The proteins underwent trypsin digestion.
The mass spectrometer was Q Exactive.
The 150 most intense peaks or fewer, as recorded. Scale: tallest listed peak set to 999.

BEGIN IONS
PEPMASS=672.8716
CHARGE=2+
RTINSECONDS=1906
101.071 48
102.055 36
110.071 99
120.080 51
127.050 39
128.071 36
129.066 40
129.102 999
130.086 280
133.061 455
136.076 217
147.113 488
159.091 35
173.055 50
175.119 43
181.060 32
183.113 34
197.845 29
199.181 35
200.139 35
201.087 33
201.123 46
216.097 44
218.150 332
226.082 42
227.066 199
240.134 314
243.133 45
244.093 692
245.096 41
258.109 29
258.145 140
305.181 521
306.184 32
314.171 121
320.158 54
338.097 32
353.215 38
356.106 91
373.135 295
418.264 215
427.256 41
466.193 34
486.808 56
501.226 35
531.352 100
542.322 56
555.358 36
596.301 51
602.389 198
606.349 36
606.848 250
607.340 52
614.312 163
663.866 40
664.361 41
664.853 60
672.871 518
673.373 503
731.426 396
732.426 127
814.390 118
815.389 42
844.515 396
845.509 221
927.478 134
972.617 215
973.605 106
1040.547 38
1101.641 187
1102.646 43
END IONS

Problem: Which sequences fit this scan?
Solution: {"DQEKLEALLSAK": "firm, 99%"}

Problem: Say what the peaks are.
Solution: 101.071 (immonium Q), 102.055 (immonium E), 129.102 (y1-H2O), 130.086 (y1-NH3), 147.113 (y1), 200.139 (y2-H2O), 201.087 (int EA), 201.123 (y2-NH3), 216.097 (a2), 218.150 (y2), 226.082 (b2-H2O), 227.066 (b2-NH3), 240.134 (int EK-H2O), 243.133 (int LE), 244.093 (b2), 245.096 (b2 isotope), 258.109 (int QE), 258.145 (int EK), 305.181 (y3), 306.184 (y3 isotope), 314.171 (int LEA), 356.106 (b3-NH3), 373.135 (b3), 418.264 (y4), 427.256 (int LEAL), 486.808 (y9++), 501.226 (b4), 531.352 (y5), 542.322 (y10-H2O++), 596.301 (b5-H2O), 602.389 (y6), 606.349 (y11-H2O++), 606.848 (y11-NH3++), 614.312 (b5), 663.866 (precursor-H2O++), 664.361 (precursor-NH3++), 672.871 (precursor++), 673.373 (precursor++ isotope), 731.426 (y7), 732.426 (y7 isotope), 814.390 (b7), 815.389 (b7 isotope), 844.515 (y8), 927.478 (b8), 972.617 (y9), 1040.547 (b9), 1101.641 (y10), 1102.646 (y10 isotope)

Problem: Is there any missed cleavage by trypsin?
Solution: 1, on the C-terminal side of K4.

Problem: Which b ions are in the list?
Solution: b2, b3, b4, b5, b7, b8 and b9.

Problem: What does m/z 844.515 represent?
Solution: What appears at m/z 844.515 is y8, namely the last 8 residues (LEALLSAK), charge 1+.